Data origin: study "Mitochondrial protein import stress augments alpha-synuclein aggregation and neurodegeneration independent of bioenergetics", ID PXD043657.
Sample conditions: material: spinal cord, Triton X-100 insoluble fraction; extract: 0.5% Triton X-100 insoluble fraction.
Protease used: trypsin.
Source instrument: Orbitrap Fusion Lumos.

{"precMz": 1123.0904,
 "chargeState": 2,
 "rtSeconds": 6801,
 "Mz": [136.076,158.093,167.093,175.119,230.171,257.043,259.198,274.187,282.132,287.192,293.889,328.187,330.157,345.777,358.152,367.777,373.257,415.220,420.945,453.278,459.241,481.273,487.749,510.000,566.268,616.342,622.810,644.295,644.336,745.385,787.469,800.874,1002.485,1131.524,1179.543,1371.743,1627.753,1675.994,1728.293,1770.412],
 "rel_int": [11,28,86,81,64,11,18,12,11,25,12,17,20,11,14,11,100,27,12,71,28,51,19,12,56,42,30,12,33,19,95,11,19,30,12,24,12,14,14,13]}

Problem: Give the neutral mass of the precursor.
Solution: Neutral mass: 2244.166 Da; formula: (m/z − 1.00728) × 2.

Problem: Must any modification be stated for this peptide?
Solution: Reportable modification: yes; a TMT 6/10/11-plex tag on the N-terminus and carbamidomethylation on H2.

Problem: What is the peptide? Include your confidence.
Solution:
- (+229.16)-GH(+57.02)YTEGAELVDSVLDVVR | 90%

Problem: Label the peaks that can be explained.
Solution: 136.076 [immonium Y], 158.093 [y1-NH3], 175.119 [y1], 230.171 [cleaved tag], 259.198 [a1], 274.187 [y2], 287.192 [b1], 328.187 [internal LVD], 330.157 [internal H(+57.02)Y-CO], 358.152 [internal H(+57.02)Y], 373.257 [y3], 415.220 [internal LVDS], 453.278 [a2], 481.273 [b2], 616.342 [a3], 622.810 [b9^2+], 644.336 [b3], 745.385 [b4], 787.469 [y7], 1002.485 [b7], 1131.524 [b8], 1371.743 [y13]

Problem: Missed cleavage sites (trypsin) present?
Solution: No missed sites.

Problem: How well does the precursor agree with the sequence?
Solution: That is an error of +3.3 ppm, since the calculated m/z is 1123.0867.